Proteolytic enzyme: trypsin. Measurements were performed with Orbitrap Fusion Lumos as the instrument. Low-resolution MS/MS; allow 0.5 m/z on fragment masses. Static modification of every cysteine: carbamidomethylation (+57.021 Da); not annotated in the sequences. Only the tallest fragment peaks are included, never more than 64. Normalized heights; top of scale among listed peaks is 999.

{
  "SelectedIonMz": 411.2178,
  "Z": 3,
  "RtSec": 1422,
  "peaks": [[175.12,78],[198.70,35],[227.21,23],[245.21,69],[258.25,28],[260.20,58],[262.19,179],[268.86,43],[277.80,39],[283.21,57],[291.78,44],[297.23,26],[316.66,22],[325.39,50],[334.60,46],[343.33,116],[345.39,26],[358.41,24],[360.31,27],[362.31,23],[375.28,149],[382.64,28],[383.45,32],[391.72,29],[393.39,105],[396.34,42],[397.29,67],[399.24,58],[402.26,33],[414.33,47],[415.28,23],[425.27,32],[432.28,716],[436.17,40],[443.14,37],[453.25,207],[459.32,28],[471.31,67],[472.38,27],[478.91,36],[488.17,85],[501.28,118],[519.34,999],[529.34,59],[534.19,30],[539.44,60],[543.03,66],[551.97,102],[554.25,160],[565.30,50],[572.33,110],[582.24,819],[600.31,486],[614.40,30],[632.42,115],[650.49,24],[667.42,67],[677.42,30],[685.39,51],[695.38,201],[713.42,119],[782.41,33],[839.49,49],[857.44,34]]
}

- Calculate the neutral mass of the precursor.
  1230.632 Da [(m/z − 1.00728) × 3].

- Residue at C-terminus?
  Arginine (R).

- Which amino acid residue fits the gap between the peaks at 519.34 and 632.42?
  The gap equals 113.08 and corresponds to leucine or isoleucine (L/I), which has a residue mass of 113.08.

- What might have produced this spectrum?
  {"EQRGELSGLSR": "near certain"}

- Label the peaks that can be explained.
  {"175.12": "y1", "245.21": "y2-NH3", "258.25": "b2", "260.20": "y5++", "262.19": "y2", "375.28": "y3", "432.28": "y4", "453.25": "b4-H2O", "471.31": "b4", "472.38": "b4 13C", "488.17": "y9++", "501.28": "y5-H2O", "519.34": "y5", "529.34": "b10++", "551.97": "y10++", "572.33": "a5", "582.24": "b5-H2O", "600.31": "b5", "632.42": "y6", "695.38": "b6-H2O", "713.42": "b6", "782.41": "b7-H2O", "857.44": "b8"}

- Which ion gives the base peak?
  What appears at m/z 519.34 is y5, namely the last 5 residues (SGLSR), charge 1+.

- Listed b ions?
  b2, b4, b5, b6, b8 and b10.

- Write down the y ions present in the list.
  y1, y2, y3, y4, y5, y6, y9 and y10.

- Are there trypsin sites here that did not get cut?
  Yes: after R3 (1 in all).